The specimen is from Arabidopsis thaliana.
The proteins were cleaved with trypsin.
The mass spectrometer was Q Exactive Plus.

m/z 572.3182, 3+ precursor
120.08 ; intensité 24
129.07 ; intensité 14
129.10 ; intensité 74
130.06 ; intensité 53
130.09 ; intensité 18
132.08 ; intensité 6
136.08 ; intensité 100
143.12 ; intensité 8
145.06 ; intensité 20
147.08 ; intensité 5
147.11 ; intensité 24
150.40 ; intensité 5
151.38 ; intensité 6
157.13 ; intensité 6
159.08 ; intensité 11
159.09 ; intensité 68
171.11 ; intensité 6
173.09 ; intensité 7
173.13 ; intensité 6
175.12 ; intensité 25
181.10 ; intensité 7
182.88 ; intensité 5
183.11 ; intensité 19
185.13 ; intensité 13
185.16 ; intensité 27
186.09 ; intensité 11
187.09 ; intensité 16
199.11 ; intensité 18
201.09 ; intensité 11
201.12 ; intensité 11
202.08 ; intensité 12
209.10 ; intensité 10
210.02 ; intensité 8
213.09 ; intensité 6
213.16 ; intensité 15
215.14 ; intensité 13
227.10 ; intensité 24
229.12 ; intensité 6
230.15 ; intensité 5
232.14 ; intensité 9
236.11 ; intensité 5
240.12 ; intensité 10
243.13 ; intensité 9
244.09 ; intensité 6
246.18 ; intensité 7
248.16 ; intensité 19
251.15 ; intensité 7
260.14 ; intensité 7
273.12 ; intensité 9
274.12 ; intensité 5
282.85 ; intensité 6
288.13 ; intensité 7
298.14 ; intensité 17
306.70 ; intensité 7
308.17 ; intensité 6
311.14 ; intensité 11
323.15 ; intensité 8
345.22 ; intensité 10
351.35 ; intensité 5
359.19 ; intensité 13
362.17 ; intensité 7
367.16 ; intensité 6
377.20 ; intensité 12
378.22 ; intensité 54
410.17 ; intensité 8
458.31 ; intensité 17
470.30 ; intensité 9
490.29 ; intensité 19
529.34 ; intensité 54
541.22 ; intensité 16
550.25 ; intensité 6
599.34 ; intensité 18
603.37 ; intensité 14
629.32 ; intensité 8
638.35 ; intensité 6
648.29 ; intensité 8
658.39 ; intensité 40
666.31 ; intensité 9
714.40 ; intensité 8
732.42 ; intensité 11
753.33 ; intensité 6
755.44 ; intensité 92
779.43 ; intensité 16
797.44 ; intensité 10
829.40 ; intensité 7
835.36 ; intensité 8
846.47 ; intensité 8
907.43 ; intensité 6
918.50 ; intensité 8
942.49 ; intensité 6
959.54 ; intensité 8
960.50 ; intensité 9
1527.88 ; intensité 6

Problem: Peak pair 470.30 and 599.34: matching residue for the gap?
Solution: The residue mass of glutamate (E) is 129.04, which matches the gap of 129.04.

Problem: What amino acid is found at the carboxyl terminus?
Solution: Arginine, written R.

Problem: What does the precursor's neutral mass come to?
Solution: Neutral mass = 3 × (m/z − 1.00728) = 1713.933 Da.

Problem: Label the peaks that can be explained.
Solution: 136.08 Imm-Y | 175.12 y1 | 185.16 a2 | 213.16 b2 | 232.14 y2 | 298.14 internal PEA | 345.22 y3 | 362.17 internal PTY | 378.22 y7++ | 458.31 y4 | 470.30 b4 | 529.34 y5 | 599.34 b5 | 629.32 b11++ | 658.39 y6 | 755.44 y7 | 779.43 b7-H2O | 797.44 b7 | 918.50 y8 | 942.49 b8-H2O | 960.50 b8

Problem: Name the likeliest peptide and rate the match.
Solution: VLKEEPTYPEALIGR
Match confidence: almost certain

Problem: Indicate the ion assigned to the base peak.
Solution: m/z 136.08 is Imm-Y: the immonium ion of tyrosine.

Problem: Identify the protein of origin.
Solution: Suppressor of RPS4-RLD 1 (SRFR1, F4JS25), residues 323 to 337; the same sequence is also encoded elsewhere (other genes: 4).

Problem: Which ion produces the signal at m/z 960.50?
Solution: The ion observed at m/z 960.50 is b8. It represents the first 8 residues (VLKEEPTY), charge 1+.